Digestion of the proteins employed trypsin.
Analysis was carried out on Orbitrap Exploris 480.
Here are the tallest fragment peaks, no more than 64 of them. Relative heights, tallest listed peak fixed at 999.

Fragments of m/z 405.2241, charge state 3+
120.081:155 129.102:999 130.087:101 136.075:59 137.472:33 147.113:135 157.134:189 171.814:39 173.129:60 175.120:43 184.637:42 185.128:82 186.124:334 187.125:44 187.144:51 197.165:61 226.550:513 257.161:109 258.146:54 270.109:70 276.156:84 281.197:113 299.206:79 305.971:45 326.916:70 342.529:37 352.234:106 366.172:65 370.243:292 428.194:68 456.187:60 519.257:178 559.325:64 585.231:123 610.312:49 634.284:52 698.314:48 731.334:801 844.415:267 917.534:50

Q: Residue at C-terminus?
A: The residue is lysine (K).

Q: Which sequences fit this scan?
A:
1. IAGKLPDGWEK, very strong

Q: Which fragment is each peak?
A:
y1-H2O: 129.102
y1-NH3: 130.087
y1: 147.113
a2: 157.134
b2: 185.128
int GK: 186.124
int AGK: 257.161
y2-H2O: 258.146
int PDG: 270.109
y2: 276.156
int GKL: 299.206
b4-H2O: 352.234
y6++: 366.172
b4: 370.243
int PDGW: 456.187
y4: 519.257
int PDGWE: 585.231
y5: 634.284
y6: 731.334
y7: 844.415

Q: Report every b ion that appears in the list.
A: b2 and b4.